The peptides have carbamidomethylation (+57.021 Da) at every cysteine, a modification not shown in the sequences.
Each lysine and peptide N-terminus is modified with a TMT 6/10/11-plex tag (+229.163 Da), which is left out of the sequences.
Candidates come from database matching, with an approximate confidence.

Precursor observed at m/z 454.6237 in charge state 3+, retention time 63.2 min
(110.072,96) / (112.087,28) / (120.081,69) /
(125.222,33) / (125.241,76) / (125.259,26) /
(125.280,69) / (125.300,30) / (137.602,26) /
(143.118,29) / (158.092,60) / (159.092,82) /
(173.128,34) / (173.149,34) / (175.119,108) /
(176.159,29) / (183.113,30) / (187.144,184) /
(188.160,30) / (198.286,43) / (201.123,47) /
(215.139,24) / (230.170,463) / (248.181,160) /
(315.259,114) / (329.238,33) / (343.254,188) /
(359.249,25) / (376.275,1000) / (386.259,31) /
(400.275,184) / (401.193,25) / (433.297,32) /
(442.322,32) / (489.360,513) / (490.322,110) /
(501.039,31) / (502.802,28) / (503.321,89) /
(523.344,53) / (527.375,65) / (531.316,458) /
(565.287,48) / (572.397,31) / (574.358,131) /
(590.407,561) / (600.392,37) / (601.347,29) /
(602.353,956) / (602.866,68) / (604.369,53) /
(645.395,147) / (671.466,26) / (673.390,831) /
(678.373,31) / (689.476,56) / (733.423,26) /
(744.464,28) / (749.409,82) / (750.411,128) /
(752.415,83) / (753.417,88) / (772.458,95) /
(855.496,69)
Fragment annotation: y1+ +K at 376.275 | y2+ +L at 489.360 | y3+ +T at 590.407 | y4+ +V at 689.476 | b1+ +I at 343.254 | b2+ +G at 400.275 | b3+ +M at 531.316 | b4+ +A at 602.353 | b5+ +A at 673.390 | b6+ +V at 772.458 | y1-NH3+ at 359.249 | y3-H2O+ at 572.397 | y4-H2O+ at 671.466 | b7-H2O+ at 855.496 | a1+ at 315.259 | a3+ at 503.321 | a4+ at 574.358 | a5+ at 645.395 | a6+ at 744.464 | internal-VT-CO at 173.128 | internal-VT-H2O at 183.113 | internal-TL-CO at 187.144 | internal-VT at 201.123 | internal-TL at 215.139 | intact tag at 230.170
Possible identities:
#1 IGMAAVTLK	0.99
Explained intensity: 75%; Cleavages seen: 8 of 8; Taxon: Gadus morhua; Order taken from the database: none

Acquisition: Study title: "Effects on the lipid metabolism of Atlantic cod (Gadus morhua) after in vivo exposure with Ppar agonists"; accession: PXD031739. Material from Gadus morhua was analysed. Juvenile male Atlantic cod were injected with the Ppar agonists WY-14,643 or GW501516 at low and high dose, or with solvent control. Liver proteomics with TMT 10-plex labelling was used to study effects on lipid metabolism. Sample details: material: liver. Enzyme: trypsin. How were the spectra acquired? On Q Exactive, using HCD.